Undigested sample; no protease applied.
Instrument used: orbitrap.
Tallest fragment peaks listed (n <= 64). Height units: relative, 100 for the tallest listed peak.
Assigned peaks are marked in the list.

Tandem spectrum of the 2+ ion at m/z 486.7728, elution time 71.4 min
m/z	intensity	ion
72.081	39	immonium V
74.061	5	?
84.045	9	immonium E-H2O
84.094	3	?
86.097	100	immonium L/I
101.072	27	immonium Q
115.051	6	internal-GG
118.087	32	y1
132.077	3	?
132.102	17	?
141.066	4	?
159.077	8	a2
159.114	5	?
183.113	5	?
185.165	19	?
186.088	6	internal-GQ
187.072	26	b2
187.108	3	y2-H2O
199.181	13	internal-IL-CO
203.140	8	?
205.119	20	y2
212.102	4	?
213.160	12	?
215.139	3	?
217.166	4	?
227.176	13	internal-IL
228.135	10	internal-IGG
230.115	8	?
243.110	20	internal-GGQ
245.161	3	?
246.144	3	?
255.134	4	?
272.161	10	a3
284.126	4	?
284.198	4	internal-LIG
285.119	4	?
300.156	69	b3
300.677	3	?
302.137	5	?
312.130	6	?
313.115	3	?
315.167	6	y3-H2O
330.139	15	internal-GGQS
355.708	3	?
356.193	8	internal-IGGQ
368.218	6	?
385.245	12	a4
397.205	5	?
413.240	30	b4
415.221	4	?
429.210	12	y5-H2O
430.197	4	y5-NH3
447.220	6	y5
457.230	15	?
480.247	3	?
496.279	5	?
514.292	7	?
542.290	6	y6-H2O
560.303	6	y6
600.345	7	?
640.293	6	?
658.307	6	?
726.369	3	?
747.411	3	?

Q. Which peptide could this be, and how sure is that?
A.
1) GEILIGGQSV: 99%

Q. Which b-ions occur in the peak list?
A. b2, b3 and b4.

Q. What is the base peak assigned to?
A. The ion immonium L/I gives the peak at m/z 86.097; it corresponds to the immonium ion of leucine or isoleucine.